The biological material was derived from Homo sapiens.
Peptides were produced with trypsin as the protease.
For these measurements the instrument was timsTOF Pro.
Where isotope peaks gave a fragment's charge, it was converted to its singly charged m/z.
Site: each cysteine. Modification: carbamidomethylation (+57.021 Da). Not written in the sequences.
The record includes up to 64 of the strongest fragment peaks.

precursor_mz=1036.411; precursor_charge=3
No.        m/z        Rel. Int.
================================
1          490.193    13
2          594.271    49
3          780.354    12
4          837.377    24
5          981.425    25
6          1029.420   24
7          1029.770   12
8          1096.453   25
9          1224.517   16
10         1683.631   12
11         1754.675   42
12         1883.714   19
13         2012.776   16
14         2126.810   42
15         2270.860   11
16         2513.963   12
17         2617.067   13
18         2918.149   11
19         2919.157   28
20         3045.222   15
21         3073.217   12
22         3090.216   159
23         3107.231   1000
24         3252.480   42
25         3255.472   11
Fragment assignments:
ion	m/z
y14	1754.68
precursor	3107.23
Interpretation: FLELFYM(+15.99)YDDDGYQSYCTVCCEGR (prob. 60%)
Measured neutral mass: 3106.211 Da